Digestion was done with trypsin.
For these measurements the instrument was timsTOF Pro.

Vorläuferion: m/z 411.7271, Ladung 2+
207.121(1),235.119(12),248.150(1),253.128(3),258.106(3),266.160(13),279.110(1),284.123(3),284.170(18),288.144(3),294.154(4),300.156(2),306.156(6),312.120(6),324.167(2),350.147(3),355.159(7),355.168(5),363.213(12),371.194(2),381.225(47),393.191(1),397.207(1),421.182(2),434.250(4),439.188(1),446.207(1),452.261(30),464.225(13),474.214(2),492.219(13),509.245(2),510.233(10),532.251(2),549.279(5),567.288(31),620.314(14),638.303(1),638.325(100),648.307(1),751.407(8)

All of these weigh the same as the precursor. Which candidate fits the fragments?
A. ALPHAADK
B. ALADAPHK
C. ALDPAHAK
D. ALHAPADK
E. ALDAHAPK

Option: B; peptide: ALADAPHK. How many b and y ions match? 2 for A, 7 for B, 4 for C, 2 for D and 5 for E.

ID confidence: 99%
Marked peaks: 284.17 (y2) | 381.23 (y3) | 452.26 (y4) | 567.29 (y5) | 638.33 (y6) | 751.41 (y7) | 371.19 (b4) | 266.16 (y2-H2O) | 363.21 (y3-H2O) | 434.25 (y4-H2O) | 549.28 (y5-H2O) | 620.31 (y6-H2O) | 235.12 (int PH) | 284.12 (int DAP) | 300.16 (int LAD) | 306.16 (int APH) | 355.16 (int ADAP) | 421.18 (int DAPH)